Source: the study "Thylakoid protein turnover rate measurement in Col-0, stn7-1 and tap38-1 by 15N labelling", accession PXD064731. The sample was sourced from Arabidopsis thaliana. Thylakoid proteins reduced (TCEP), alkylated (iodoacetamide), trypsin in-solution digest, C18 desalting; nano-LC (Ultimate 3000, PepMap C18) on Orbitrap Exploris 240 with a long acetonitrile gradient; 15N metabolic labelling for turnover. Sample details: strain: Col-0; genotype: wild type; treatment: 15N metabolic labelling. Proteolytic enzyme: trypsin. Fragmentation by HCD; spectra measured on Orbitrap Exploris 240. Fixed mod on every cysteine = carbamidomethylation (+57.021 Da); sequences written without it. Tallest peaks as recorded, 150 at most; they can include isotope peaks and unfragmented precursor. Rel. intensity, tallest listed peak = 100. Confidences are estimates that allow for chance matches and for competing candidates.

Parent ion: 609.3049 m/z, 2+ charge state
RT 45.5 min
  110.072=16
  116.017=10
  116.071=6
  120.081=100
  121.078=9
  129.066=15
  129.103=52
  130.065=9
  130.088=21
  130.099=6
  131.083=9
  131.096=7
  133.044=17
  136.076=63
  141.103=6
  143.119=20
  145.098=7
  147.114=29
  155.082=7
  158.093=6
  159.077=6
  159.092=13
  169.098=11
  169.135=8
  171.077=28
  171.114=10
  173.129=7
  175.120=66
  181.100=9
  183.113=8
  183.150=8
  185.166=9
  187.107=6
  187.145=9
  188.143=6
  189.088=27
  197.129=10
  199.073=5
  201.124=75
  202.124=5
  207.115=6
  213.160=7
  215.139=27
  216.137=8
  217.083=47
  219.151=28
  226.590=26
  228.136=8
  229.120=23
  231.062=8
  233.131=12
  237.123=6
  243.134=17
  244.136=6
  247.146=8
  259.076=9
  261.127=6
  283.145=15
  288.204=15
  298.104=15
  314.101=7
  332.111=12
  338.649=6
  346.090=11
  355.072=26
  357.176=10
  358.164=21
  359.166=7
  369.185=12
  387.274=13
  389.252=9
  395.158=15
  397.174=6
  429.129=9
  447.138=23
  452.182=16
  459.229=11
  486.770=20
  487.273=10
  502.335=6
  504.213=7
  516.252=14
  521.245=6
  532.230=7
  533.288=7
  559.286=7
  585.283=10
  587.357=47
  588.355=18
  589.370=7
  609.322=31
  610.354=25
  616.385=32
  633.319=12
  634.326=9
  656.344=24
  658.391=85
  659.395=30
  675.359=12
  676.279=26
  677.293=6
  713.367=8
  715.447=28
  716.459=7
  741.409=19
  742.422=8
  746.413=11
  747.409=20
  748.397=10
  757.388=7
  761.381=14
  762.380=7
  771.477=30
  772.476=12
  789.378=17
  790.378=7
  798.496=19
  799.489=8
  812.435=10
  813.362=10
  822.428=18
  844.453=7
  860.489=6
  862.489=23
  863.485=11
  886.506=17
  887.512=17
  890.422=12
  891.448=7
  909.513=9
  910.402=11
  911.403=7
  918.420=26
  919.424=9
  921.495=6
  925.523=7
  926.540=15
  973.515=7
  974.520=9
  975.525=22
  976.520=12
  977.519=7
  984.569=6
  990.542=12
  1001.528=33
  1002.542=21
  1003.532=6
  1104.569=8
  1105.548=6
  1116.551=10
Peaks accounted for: 175.120 = y1+ +R; 288.204 = y2+ +L; 387.274 = y3+ +V; 587.357 = y5+ +AE; 658.391 = y6+ +A; 771.477 = y7+ +L; 886.506 = y8+ +D; 1001.528 = y9+ +D; 1116.551 = y10+ +D; 217.083 = b2+ +TD; 332.111 = b3+ +D; 447.138 = b4+ +D; 158.093 = y1-NH3+; 199.073 = b2-H2O+; 314.101 = b3-H2O+; 429.129 = b4-H2O+; 189.088 = a2+; 346.090 = internal DDD; 588.355 = y5+ M+1; 659.395 = y6+ M+1; 772.476 = y7+ M+1; 887.512 = y8+ M+1
Interpretation: TDDDLAAEVLR (99%)
Modified residues: none
Formula: C50H84N14O21
Theoretical neutral mass: 1216.5935 Da
Mass error: +1.4 ppm
Share of listed intensity explained: 23%
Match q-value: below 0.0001
Protein match: FAD/NAD(P)-binding oxidoreductase family protein (F11F8_15, Q9SF45)
Protein positions: 388-398
Taxon: Arabidopsis thaliana
Observed mass: 1216.595 Da
Stretches of unproven order: A7-E8
Probably co-isolated: LEDILLETDR, 2+, precursor 608.83. Ions: 243.134 = b2+; 358.164 = b3+; 633.319 = y5+; 746.413 = y6+; 974.520 = y8+